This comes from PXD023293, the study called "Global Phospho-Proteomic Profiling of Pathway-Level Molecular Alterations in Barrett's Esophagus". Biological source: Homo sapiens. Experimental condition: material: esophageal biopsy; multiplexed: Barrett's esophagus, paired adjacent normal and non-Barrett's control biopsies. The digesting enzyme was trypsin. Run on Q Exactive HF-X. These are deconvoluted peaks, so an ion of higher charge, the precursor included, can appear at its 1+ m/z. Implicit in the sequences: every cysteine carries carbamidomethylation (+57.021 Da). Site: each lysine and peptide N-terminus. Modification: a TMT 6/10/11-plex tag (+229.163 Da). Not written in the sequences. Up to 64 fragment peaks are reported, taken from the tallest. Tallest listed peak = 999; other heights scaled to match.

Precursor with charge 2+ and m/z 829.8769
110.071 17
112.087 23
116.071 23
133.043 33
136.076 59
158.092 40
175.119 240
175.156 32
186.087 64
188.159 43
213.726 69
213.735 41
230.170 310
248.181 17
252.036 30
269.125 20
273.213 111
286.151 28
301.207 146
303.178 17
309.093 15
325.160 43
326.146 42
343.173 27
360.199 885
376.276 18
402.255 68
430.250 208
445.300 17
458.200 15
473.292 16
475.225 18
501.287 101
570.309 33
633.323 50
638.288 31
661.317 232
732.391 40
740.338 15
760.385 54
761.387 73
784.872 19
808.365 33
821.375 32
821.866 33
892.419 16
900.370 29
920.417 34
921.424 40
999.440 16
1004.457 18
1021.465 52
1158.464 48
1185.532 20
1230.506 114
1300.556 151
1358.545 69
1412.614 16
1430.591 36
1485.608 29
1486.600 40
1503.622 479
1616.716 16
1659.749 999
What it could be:
#1 AEACVCTYN[Deamidated]GQR (99%)
Calculated mass: 1657.7391 Da | Mass error: +0.1 ppm | Intensity explained: 54% | Bonds covered: 11 of 11 | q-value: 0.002 | Protein: Mucin-5AC (MUC5AC, P98088) | Neutral mass: 1657.739 Da
Explained peaks: 112.087 is imm R-NH3 | 133.043 is imm C(cam) | 136.076 is imm Y | 158.092 is y1-NH3+ | 175.119 is y1+ | 186.087 is int GQ | 230.170 is intact tag | 273.213 is a1+ | 286.151 is y2-NH3+ | 301.207 is b1+ | 303.178 is y2+ | 343.173 is y3-NH3+ | 360.199 is y3+ | 402.255 is a2+ | 430.250 is b2+ | 458.200 is y4-NH3+ | 473.292 is a3+ | 475.225 is y4+ | 501.287 is b3+ | 633.323 is a4+ | 638.288 is y5+ | 661.317 is b4+ | 732.391 is a5+ | 760.385 is b5+ | 892.419 is a6+ | 920.417 is b6+ | 921.424 is b6+ iso1 | 1021.465 is b7+ | 1158.464 is y9+ | 1358.545 is y11+